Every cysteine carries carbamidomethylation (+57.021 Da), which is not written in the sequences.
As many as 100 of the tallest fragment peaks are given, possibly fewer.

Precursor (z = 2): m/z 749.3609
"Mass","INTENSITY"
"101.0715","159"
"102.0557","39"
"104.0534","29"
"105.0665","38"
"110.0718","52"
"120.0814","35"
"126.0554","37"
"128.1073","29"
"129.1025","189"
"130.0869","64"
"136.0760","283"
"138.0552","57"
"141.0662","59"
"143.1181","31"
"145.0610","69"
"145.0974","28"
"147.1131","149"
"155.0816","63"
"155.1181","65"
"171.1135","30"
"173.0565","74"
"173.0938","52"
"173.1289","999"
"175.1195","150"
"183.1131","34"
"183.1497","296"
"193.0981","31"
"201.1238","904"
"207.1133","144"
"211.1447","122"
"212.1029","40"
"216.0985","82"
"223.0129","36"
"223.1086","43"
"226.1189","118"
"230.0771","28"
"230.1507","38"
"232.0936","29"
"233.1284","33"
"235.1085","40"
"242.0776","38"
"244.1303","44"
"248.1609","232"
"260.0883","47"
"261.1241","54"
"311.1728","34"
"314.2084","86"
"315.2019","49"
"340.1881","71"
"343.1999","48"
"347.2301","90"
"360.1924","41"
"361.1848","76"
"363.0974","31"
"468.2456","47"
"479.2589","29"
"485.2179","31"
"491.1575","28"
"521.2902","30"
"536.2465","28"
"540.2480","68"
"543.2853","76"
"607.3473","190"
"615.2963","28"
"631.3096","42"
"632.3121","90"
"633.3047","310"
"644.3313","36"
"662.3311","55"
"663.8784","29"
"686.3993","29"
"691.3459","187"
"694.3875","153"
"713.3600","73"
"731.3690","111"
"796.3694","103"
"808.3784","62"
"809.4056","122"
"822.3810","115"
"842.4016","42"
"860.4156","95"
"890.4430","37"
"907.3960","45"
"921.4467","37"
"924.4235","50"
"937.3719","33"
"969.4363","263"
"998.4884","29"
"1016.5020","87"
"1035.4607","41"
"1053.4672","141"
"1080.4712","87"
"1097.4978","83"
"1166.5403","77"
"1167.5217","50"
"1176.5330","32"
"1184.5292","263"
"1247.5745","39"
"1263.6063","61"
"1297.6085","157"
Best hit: TVLSQCDSPYVTK (prob. 90%)
Mods: only the fixed ones; Calculated mass: 1496.7181 Da; Precursor mass error: -7.2 ppm; Share of listed intensity explained: 50%; Cleavages seen: 9 of 12; Taxon: Homo sapiens; Neutral mass: 1496.707 Da; Order not fixed by the main ion series: T1-V2, D7-S8, P9-Y10
Fragment matches: 101.0715 = immonium Q; 129.1025 = y1-H2O; 130.0869 = y1-NH3; 136.0760 = immonium Y; 147.1131 = y1; 173.1289 = a2; 183.1131 = b2-H2O; 201.1238 = b2; 216.0985 = int. SQ; 230.1507 = y2-H2O; 233.1284 = int. PY-CO; 248.1609 = y2; 261.1241 = int. PY; 314.2084 = b3; 347.2301 = y3; 360.1924 = int. PYV; 363.0974 = int. CDS; 485.2179 = y8²⁺; 491.1575 = int. SQCD; 540.2480 = y9-H2O²⁺; 607.3473 = y5; 809.4056 = y7; 969.4363 = y8; 1080.4712 = y9-NH3; 1097.4978 = y9; 1184.5292 = y10; 1297.6085 = y11
Likely interfering peptide: AYPIEQYPCQTK, charge 2, m/z 749.36; its peaks: 235.1085 = b2; 633.3047 = y5; 796.3694 = y6; 924.4235 = y7; 1053.4672 = y8; 1263.6063 = y10

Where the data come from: Derived from Homo sapiens. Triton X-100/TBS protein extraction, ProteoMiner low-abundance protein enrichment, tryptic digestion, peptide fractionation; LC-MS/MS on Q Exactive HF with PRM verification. Sample details: material: liver tissue; method: LC-MS/MS, Q Exactive HF. Frag. method: HCD.